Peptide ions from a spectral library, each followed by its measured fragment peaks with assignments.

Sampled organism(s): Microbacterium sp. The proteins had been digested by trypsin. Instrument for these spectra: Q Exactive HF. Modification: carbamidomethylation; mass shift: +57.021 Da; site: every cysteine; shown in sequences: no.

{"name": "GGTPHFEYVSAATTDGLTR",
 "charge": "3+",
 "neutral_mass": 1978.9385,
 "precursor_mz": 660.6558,
 "mz": [136.076, 143.082, 143.118, 147.113, 155.081, 158.093, 159.077, 169.097, 171.113, 172.072, 173.093, 173.129, 175.120, 183.113, 185.093, 185.166, 201.124, 207.124, 213.159, 216.098, 228.135, 230.114, 235.120, 235.144, 246.127, 254.148, 259.142, 272.163, 274.122, 345.155, 446.273, 561.302, 562.313, 662.348, 674.293, 726.320, 763.396, 777.437, 816.421, 834.435, 861.398, 871.382, 887.460, 889.385, 905.479, 958.422, 974.499, 975.558, 988.447, 992.501, 1029.439, 1046.602, 1057.479, 1075.486, 1107.592, 1108.575, 1128.516, 1146.521, 1217.563],
 "relInt": [62, 5, 6, 7, 5, 5, 28, 6, 8, 7, 20, 21, 38, 7, 16, 10, 6, 7, 7, 5, 5, 6, 17, 5, 5, 6, 7, 6, 5, 5, 100, 51, 5, 67, 6, 15, 74, 6, 29, 61, 8, 9, 10, 46, 10, 7, 24, 7, 24, 35, 8, 18, 7, 6, 8, 7, 5, 9, 6],
 "ann": ["Imm-Y", "int(AA)", "int(GL-CO)", "", "int(AT-H2O)", "y1-NH3", "int(GT)", "", "int(GL)", "", "int(AT)", "", "y1", "", "", "", "", "int(PH-CO)", "", "b3", "", "int(SAA)", "int(PH)", "", "", "", "y2-NH3", "int(GLT)", "", "", "y4", "y5", "", "y6", "int(PHFEY)", "b7", "y7", "", "y8-H2O", "y8", "", "b8-H2O", "y9-H2O", "b8", "y9", "", "y10-H2O", "", "b9", "y10", "", "", "b10-H2O", "b10", "", "", "b11-H2O", "b11", "b12"]}
Estimated confidence: 0.99

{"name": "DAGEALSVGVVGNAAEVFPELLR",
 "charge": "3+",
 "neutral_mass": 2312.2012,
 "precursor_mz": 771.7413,
 "mz": [159.076, 172.072, 175.119, 183.112, 185.129, 187.072, 198.088, 201.086, 201.123, 219.149, 227.103, 243.109, 244.092, 244.131, 256.165, 258.108, 269.123, 271.141, 272.124, 288.205, 297.119, 300.155, 302.482, 314.188, 329.146, 340.188, 342.177, 343.199, 345.140, 355.124, 371.196, 373.133, 401.289, 426.161, 444.171, 497.238, 498.272, 529.264, 530.336, 541.227, 542.255, 557.257, 610.351, 612.257, 627.383, 644.294, 667.343, 684.369, 725.346, 757.427, 774.450, 797.451, 800.389, 868.490, 873.518, 881.433, 899.446, 1002.567, 1073.601, 1144.638, 1258.703, 1315.687, 1316.704, 1414.775],
 "relInt": [25, 10, 26, 3, 3, 48, 3, 17, 3, 3, 5, 11, 21, 7, 5, 43, 4, 8, 4, 3, 3, 9, 7, 3, 5, 9, 5, 9, 4, 4, 4, 18, 13, 4, 20, 4, 4, 4, 8, 5, 3, 20, 3, 15, 100, 8, 4, 11, 4, 8, 85, 4, 3, 3, 50, 4, 8, 49, 42, 12, 3, 14, 14, 8],
 "ann": ["a2", "int(GN)", "y1", "int(LS-H2O)", "int(AL)", "b2", "", "int(EA)", "int(LS)", "", "int(PE)", "int(GNA)", "b3", "int(SVG)", "int(VGV)", "int(AGE)", "", "int(VGN)", "int(AAE)", "y2", "", "int(AEV)", "", "", "int(AGEA)", "int(PEL)", "int(VGNA)", "int(SVGV)", "a4", "b4-H2O", "int(GEAL)", "b4", "y3", "b5-H2O", "b5", "", "", "a6", "y4", "", "", "b6", "y5-NH3", "", "y5", "b7", "", "", "b8-H2O", "y14^2+", "y6", "", "b9", "", "y7", "b10-H2O", "b10", "y8", "y9", "y10", "y11", "y12", "", "y13"]}
Estimated confidence: 0.99